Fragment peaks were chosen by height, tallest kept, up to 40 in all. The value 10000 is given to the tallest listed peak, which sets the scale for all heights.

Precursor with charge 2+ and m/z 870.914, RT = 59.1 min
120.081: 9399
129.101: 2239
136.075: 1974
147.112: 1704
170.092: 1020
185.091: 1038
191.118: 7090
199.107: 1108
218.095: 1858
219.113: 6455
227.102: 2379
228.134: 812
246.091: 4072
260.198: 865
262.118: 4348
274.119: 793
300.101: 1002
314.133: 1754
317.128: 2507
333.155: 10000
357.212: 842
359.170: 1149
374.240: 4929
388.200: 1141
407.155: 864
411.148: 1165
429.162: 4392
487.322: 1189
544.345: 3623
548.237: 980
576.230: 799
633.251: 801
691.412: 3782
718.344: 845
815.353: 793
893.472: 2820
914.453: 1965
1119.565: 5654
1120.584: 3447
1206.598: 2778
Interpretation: AFNMASPESDFGINLK (confidence 0.99)
Mods: none; Molecular formula: C77H117N19O25S; Matched intensity: 85%; Backbone bonds with an ion: 11 of 15; Protein's organism: Homo sapiens; Measured neutral mass: 1739.813 Da; Residues whose order the peaks leave open: A1-F2, M4-A5, P7-E8, S9-D10
Annotated peaks: 147.112 is y1, 260.198 is y2, 374.240 is y3, 487.322 is y4, 544.345 is y5, 691.412 is y6, 893.472 is y8, 1119.565 is y10, 1206.598 is y11, 219.113 is b2, 333.155 is b3, 129.101 is y1-H2O, 357.212 is y3-NH3, 191.118 is a2, 185.091 is int(SP), 199.107 is int(PE-CO), 218.095 is int(NM-CO), 227.102 is int(PE), 228.134 is int(IN), 246.091 is int(NM), 262.118 is int(FN), 314.133 is int(SPE), 317.128 is int(NMA), 407.155 is int(SDFG), 429.162 is int(PESD), 576.230 is int(PESDF), 633.251 is int(PESDFG), 120.081 is imm. F

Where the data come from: The sample comes from Homo sapiens. Recorded for this sample: material: skin, hip; extract: cellular fraction (NaCl/CHAPS). Proteolysis: trypsin. Measured on LTQ Orbitrap Velos.